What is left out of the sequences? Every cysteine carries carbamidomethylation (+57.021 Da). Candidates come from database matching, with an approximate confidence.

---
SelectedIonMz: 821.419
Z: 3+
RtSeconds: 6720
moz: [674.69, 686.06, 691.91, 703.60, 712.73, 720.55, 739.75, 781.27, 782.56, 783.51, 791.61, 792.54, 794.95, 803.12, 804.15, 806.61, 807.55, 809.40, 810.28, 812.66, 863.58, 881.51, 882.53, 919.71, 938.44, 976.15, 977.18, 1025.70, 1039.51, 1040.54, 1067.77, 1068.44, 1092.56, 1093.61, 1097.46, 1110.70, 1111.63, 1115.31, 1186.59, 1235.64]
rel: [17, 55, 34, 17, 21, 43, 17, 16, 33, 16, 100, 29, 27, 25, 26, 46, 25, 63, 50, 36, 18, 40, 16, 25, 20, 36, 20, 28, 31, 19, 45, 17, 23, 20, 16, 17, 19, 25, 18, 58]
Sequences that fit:
#1 SKIPEINVPNPSFTEFEVAESK (90%)
Matched intensity: 47% | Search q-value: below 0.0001 | Stretches of unproven order: S1-I3, P4-V8, P9-N10, P11-S12, F16-K22
Fragment matches: y7 (809.40), y8 (938.44), y9 (1039.51), y10 (1186.59), y12++ (686.06), y14++ (791.61), y19++ (1067.77), b8 (881.51), b10 (1092.56), b13++ (712.73), b8-H2O (863.58), b13-H2O++ (703.60), b7 or y14-H2O++ (782.56), b20++ or y20-H2O++ (1115.31), b8 isotope (882.53), y9 isotope (1040.54), b10 isotope (1093.61)

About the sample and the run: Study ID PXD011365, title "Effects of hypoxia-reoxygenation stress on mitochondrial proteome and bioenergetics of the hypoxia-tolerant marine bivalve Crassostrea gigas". Sample from Magallana gigas. Experimental condition: material: gill mitochondria; extract: phosphoprotein-enriched mitochondrial proteins. Peptides were generated by digestion with trypsin. The fragmentation method was CID. Low-resolution MS/MS; allow 0.5 m/z on fragment masses.